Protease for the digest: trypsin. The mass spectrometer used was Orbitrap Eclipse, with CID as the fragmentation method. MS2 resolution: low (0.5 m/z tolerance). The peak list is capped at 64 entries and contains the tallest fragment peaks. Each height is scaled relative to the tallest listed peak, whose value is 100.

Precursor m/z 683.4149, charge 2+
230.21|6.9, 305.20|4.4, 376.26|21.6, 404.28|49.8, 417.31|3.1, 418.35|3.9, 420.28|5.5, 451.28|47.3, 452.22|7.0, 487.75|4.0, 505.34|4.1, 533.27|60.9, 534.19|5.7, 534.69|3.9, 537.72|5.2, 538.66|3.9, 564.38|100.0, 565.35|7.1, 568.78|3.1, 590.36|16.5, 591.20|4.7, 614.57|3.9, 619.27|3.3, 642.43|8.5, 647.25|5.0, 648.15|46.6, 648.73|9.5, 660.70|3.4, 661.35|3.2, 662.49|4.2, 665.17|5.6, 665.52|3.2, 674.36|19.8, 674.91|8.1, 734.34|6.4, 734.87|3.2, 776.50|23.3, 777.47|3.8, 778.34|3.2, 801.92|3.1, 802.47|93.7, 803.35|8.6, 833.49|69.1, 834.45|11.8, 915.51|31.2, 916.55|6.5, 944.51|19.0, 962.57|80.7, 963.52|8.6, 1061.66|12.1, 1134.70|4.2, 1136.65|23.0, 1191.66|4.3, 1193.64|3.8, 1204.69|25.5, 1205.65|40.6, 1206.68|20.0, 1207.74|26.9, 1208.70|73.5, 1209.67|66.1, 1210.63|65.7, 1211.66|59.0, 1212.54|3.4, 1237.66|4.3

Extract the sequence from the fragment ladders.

Precursor (2+) at m/z 683.4149: neutral mass 1364.815 Da.

Beginning at water plus a proton (19.018), read the y ions from the C-terminus:
y1 451.28: +432.26 = K(+304.21)
y2 564.38: +113.10 = L/I
y4 776.50: +212.12 = a gap that may be D + P, or L/I + V (this step gives no order)
y5 833.49: +56.99 = G
y6 962.57: +129.08 = E
MH+ minus the last y ion: 403.25 = V with the terminal +304.21

For the b series, read from the N-terminus and start from a proton (1.007):
b1 404.28: +403.27 = V with the terminal +304.21
b2 533.27: +128.99 = E
b3 590.36: +57.09 = G
b5 802.47: +212.11 = a gap that may be D + P, or L/I + V (this step gives no order)
b6 915.51: +113.04 = L/I
Gap between the last b ion and the whole peptide (MH+, less water): 432.30 = K(+304.21)

Together the steps give (tmtpro)-VEG[212.11]LK(tmtpro), with each open stretch written as its mass. I and L are not distinguished.

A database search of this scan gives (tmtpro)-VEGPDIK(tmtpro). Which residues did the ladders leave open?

212.11 Da is PD, whose residues add up to 212.080.
Calculated mass 1364.816 Da; observed 1364.815 Da.

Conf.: highly likely
Fragment annotation: 376.26 (a1), 404.28 (b1), 417.31 (y5++), 451.28 (y1), 452.22 (y1 isotope), 505.34 (a2), 533.27 (b2), 534.19 (b2 isotope), 564.38 (y2), 565.35 (y2 isotope), 590.36 (b3), 591.20 (b3 isotope), 661.35 (y3-H2O), 662.49 (y3-NH3), 674.36 (prec-H2O++), 776.50 (y4), 777.47 (y4 isotope), 802.47 (b5), 803.35 (b5 isotope), 833.49 (y5), 834.45 (y5 isotope), 915.51 (b6), 916.55 (b6 isotope), 944.51 (y6-H2O), 962.57 (y6), 963.52 (y6 isotope)